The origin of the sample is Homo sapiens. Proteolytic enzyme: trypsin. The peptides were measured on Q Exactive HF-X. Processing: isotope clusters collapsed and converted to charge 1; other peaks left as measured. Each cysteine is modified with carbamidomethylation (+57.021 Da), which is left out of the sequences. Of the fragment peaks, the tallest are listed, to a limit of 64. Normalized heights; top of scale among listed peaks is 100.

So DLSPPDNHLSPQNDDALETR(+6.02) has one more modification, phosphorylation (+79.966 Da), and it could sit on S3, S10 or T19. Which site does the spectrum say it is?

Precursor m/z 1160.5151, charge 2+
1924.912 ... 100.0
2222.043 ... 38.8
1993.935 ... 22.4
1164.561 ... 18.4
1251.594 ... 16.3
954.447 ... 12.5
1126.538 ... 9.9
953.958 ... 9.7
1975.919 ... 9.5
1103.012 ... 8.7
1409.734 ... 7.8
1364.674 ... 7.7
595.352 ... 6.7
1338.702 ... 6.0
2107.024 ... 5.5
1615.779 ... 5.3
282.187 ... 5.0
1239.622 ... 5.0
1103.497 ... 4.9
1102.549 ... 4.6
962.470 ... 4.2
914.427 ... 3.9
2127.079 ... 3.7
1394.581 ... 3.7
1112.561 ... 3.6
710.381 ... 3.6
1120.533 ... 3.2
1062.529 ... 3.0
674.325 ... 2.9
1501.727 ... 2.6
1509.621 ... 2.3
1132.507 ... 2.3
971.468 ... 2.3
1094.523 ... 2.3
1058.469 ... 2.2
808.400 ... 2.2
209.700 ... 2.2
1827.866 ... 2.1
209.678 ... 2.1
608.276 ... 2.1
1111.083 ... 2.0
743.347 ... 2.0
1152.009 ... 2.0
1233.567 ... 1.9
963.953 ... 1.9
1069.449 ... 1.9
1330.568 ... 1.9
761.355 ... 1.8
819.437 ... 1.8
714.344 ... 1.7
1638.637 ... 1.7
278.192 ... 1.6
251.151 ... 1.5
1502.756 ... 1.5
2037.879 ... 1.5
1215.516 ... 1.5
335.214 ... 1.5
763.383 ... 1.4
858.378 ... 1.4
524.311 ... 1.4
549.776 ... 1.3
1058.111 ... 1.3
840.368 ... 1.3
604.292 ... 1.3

The site is S3: DLS(+79.97)PPDNHLSPQNDDALETR(+6.02). The fragment evidence, y11 at 1251.594, y12 at 1364.674 and y17 at 1924.912, agrees with S3 but not with S10. Checked against y10 at 1164.561, y11 at 1251.594 and y17 at 1924.912: S3 fits, no fit for T19.

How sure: almost certain
Peak assignments:
- internal-HL, 251.151
- y2, 282.187
- y4, 524.311
- y5, 595.352
- y12-17(2+), 674.325
- y6, 710.381
- y14(2+), 808.400
- b8-98, 858.378
- y16(2+), 914.427
- y17-18(2+), 953.958
- y17-17(2+), 954.447
- b9-98, 971.468
- b9, 1069.449
- y19(2+), 1103.012
- prec-17(2+), 1152.009
- y10, 1164.561
- y11-18, 1233.567
- y11, 1251.594
- y12, 1364.674
- y13, 1501.727
- y14, 1615.779
- y16, 1827.866
- y17, 1924.912
- y18-98, 1993.935
- y19-98, 2107.024